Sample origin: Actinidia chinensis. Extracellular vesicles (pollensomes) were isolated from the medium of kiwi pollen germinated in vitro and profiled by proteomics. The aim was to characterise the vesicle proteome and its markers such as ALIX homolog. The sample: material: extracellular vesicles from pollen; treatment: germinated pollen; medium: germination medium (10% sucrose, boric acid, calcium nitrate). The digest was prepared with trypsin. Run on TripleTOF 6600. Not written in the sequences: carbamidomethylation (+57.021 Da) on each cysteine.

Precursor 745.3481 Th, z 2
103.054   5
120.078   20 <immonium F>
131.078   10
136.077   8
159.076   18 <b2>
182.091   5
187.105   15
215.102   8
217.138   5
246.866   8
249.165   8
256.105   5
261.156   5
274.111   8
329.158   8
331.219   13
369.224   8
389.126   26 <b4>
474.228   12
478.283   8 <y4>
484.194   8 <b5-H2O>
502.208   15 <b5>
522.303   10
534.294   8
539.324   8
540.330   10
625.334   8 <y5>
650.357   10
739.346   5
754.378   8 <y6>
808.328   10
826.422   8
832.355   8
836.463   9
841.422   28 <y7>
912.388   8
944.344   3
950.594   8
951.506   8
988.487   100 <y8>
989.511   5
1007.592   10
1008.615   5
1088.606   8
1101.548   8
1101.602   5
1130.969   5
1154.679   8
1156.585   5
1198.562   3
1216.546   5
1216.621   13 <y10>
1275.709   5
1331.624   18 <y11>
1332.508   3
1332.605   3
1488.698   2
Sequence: SADDIFSEFFGVR
ID confidence: high
Competing matches: none found
Mods: none
Molecular formula: C68H96N16O22
Cleavages seen: 8 of 12
Protein match: DnaJ subfamily B member like (CEY00_Acc16798, A0A2R6QK77)
Protein's organism: Actinidia chinensis